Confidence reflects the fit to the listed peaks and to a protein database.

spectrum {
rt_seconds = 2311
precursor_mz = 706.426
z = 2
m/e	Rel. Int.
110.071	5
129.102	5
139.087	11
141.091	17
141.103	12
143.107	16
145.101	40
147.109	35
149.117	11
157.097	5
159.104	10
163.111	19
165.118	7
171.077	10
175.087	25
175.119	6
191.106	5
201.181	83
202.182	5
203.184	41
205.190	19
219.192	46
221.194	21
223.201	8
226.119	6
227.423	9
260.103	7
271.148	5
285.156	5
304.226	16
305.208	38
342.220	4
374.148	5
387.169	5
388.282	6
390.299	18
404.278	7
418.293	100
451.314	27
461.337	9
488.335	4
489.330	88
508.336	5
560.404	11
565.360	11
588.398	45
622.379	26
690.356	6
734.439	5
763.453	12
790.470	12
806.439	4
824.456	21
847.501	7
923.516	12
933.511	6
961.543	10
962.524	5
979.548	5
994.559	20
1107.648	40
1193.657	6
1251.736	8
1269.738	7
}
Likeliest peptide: (itraq8)-LAVW(ox)GNK(itraq8)
Est. probability: 90%
Elemental formula: C51[13C]14H106N16[15N]2O16 | Calculated monoisotopic mass: 1410.8445 Da | Intensity explained: 42% | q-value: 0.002 | Neutral mass: 1410.837 Da | Order not shown by the fragments: none
Assignments: 418.29 b1; 489.33 b2; 588.40 b3; 305.21 whole tag; 451.31 y1; 622.38 y3; 824.46 y4; 994.56 y6; 390.30 a1; 923.52 y5; 790.47 b4; 560.40 a3; 565.36 y2; 961.54 b6; 461.34 a2; 847.50 b5; 806.44 y4-18

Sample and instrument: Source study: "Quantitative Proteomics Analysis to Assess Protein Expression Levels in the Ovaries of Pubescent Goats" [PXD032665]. The sample material stems from Capra hircus. Cleaved with trypsin. The data come from Q Exactive HF.